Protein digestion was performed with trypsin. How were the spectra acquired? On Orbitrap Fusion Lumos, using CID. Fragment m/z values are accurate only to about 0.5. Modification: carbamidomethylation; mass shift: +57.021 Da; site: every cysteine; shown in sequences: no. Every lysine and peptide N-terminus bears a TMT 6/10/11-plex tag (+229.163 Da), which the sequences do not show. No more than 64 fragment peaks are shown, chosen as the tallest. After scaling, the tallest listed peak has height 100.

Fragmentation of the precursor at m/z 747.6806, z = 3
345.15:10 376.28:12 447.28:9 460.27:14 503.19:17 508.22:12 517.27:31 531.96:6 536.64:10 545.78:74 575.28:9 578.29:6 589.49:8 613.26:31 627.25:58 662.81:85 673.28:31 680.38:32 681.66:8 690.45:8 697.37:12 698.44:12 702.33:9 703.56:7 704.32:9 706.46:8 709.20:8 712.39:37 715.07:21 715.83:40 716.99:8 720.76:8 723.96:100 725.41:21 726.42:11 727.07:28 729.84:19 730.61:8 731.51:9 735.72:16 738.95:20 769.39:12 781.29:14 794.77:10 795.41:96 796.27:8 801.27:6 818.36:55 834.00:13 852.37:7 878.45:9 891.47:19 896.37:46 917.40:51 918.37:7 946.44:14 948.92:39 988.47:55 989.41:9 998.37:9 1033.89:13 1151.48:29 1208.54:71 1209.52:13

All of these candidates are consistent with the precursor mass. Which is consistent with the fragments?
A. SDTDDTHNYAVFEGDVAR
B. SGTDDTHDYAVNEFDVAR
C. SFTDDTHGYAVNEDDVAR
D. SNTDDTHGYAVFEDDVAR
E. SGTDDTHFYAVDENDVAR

The answer is C. Looking at matched b and y ions, we get 7 for A, 7 for B, 26 for C, 11 for D and 17 for E.

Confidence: very strong
Ions assigned: 345.15 [y3] | 460.27 [y4] | 517.27 [b7++] | 545.78 [b8++] | 575.28 [y5] | 627.25 [b9++] | 662.81 [b10++] | 673.28 [y12++] | 680.38 [b4] | 704.32 [y6] | 712.39 [b11++] | 723.96 [y13++] | 769.39 [b12++] | 781.29 [y14++] | 795.41 [b5] | 796.27 [b5 isotope] | 801.27 [y7-NH3] | 818.36 [y7] | 834.00 [b13++] | 878.45 [b6-H2O] | 891.47 [b14++] | 896.37 [b6] | 917.40 [y8] | 918.37 [y8 isotope] | 948.92 [b15++] | 988.47 [y9] | 989.41 [y9 isotope] | 998.37 [b16++] | 1033.89 [b17++] | 1151.48 [y10] | 1208.54 [y11] | 1209.52 [y11 isotope]